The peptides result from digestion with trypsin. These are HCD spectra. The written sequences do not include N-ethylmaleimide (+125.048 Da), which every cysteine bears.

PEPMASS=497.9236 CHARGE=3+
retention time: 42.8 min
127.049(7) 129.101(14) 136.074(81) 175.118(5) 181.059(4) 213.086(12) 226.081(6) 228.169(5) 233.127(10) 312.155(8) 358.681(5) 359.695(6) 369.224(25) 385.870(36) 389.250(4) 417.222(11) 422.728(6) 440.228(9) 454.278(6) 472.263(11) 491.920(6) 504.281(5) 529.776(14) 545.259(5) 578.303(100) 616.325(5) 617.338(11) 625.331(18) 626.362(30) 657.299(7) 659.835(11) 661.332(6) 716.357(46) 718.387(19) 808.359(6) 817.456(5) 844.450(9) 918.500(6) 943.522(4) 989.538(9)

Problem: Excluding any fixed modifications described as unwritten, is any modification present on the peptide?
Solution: Modifications to report: none.

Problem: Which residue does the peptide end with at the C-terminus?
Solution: The residue is lysine (K).

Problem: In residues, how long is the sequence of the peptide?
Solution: 13 residues long.

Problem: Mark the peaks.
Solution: y_4 at 454.278 | y_5 at 617.338 | y_6 at 718.387 | y_6++ at 359.695 | y_7 at 817.456 | y_8 at 918.500 | y_9 at 989.538 | y_11++ at 625.331 | y_11+++ at 417.222 | y_1-H2O at 129.101 | y_11-H2O++ at 616.325 | b_2-NH3 at 226.081 | b_6-H2O at 657.299 | precursor-H2O+++ at 491.920 | immonium Y at 136.074

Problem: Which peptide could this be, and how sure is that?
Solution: QNPYATVTYGLHK, firm